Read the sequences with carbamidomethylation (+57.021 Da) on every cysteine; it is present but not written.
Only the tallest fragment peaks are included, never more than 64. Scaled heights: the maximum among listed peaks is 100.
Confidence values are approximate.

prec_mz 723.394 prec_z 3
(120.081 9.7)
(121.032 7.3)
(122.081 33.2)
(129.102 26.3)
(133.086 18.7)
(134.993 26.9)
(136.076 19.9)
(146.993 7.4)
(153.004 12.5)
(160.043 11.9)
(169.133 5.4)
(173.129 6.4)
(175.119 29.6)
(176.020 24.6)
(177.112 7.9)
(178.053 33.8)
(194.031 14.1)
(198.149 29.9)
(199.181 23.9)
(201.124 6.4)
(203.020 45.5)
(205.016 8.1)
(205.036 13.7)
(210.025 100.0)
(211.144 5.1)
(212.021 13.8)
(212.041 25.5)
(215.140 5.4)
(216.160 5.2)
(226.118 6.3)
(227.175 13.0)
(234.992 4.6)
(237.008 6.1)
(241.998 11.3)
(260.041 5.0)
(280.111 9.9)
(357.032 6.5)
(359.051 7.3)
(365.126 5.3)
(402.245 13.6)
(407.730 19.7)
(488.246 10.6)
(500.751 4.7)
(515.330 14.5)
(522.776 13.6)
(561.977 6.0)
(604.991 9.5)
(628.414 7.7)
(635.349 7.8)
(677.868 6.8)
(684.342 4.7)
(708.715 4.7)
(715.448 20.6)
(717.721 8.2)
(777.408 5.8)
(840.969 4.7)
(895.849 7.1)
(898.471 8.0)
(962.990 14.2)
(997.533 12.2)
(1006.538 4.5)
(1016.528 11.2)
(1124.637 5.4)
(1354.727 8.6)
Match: LLEELQRLETELGRPSER, probability 0.90
Monoisotopic mass: 2167.1597 Da
Intensity explained: 22%
Bond coverage: 6 of 17
Protein match: Myotubularin-related protein 5 (Sbf1, Q6ZPE2)
Protein positions: 1653-1670
Residues the ladder does not order: E4-E9, T10-E11, L12-R14, P15-E17
Peak assignments:
175.119  y_1
199.181  a_2
407.730  y_7^2+
962.990  y_16-NH3^2+
522.776  y_9^2+
227.175  b_2
997.533  b_17^2+
488.246  y_4
604.991  y_15^3+
1354.727  b_11
717.721  p-NH3^3+
898.471  y_15-NH3^2+
677.868  b_11^2+
777.408  y_13-NH3^2+
1124.637  b_9
840.969  b_14^2+
684.342  y_6-NH3

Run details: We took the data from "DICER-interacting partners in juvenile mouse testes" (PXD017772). The origin of the sample is Mus musculus. Anti-DICER or rabbit IgG immunoprecipitation from 17–18 dpp testis lysate, on-bead trypsin digestion; Easy-nLC1200 C18 nanoLC, 30 min gradient, Q Exactive HF-X data-dependent HCD top10; Mascot/Proteome Discoverer search. Conditions of this sample: material: testis lysate; time: 17-18 days postpartum; treatment: anti-DICER immunoprecipitation; extract: immunoprecipitate, on-bead trypsin digest. enzyme=trypsin. Note that the data were acquired on Q Exactive HF-X with HCD fragmentation.